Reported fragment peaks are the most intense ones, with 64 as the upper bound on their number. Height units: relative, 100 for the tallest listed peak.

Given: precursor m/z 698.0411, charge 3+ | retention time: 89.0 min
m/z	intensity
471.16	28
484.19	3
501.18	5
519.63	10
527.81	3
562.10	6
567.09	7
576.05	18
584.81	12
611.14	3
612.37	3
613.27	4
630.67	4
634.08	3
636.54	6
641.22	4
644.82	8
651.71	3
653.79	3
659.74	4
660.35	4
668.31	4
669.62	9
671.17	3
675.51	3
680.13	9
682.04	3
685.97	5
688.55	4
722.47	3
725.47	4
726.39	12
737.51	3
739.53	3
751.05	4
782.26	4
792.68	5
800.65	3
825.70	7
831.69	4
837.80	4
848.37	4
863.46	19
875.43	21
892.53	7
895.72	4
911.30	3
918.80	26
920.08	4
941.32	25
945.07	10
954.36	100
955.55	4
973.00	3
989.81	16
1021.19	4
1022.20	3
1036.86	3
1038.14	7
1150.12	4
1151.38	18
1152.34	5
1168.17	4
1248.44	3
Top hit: IAASGSMHGPELPETIALLGK [99%]
PTMs: none | Theoretical neutral mass: 2091.1034 Da | Mass error: -0.9 ppm | Bonds covered: 10 of 20 | Neutral mass: 2091.101 Da
Annotation: 471.16 y9++ | 501.18 y5 | 519.63 b11++ | 527.81 y10++ | 576.05 b12++ | 669.62 y13++ | 680.13 b14-H2O++ | 875.43 y17++ | 918.80 y18++ | 941.32 y9 | 945.07 b19++ | 954.36 y19++ | 989.81 y20++ | 1151.38 b12 | 1152.34 b12 isotope | 1248.44 b13

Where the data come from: Proteins were proteolysed with trypsin. Setup: Orbitrap Fusion Lumos, CID. The fragment scans are low resolution (about ±0.5 m/z).